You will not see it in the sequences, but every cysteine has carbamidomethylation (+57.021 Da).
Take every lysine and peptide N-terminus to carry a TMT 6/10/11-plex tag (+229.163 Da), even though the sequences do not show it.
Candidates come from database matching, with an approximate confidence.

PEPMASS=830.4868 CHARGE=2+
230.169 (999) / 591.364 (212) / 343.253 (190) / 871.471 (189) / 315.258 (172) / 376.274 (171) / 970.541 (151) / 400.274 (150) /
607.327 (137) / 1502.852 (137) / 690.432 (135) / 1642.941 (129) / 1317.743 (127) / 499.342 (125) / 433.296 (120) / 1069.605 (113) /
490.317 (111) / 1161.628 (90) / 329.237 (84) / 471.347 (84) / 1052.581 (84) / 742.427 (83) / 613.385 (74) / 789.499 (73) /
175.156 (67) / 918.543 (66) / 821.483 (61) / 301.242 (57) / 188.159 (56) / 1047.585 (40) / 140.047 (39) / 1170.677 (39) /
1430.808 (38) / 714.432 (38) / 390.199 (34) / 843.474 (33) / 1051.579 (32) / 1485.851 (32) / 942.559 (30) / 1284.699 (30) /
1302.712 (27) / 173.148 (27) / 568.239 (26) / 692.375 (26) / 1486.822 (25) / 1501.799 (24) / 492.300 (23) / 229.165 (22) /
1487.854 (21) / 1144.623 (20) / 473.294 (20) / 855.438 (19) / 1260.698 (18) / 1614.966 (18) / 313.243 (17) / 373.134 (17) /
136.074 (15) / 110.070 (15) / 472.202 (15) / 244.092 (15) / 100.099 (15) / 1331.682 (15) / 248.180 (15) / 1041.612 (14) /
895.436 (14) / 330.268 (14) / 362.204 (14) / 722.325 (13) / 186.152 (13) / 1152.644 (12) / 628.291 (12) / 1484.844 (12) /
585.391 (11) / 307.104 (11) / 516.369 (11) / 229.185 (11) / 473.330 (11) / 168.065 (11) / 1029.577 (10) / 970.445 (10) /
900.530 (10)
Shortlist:
#1 IGVNEEVVTNK, 99%
Modifications: only the fixed ones | Calculated mass: 1658.9609 Da | Matched intensity: 68% | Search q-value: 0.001 | Measured neutral mass: 1658.959 Da | Cleavage: one end was not made by the enzyme | Stretches of unproven order: none
Ion assignments: 376.274 (y1) | 490.317 (y2) | 591.364 (y3) | 690.432 (y4) | 789.499 (y5) | 918.543 (y6) | 1047.585 (y7) | 1161.628 (y8) | 1260.698 (y9) | 343.253 (b1) | 400.274 (b2) | 499.342 (b3) | 613.385 (b4) | 742.427 (b5) | 871.471 (b6) | 970.541 (b7) | 1069.605 (b8) | 1284.699 (b10) | 473.294 (y2-NH3) | 900.530 (y6-H2O) | 1029.577 (y7-H2O) | 1052.581 (b8-NH3) | 1152.644 (b9-H2O) | 315.258 (a1) | 471.347 (a3) | 585.391 (a4) | 714.432 (a5) | 843.474 (a6) | 1041.612 (a8) | 821.483 (precursor-H2O²⁺) | 244.092 (int(NE)) | 373.134 (int(NEE)) | 472.202 (int(VNEE)) | 230.169 (tag ion)

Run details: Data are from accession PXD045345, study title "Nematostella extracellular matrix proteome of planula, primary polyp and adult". Sample source (organism): Nematostella vectensis. Experimental condition: material: decellularized mesoglea (extracellular matrix). Enzyme used for proteolysis: trypsin. Data were collected on Q Exactive.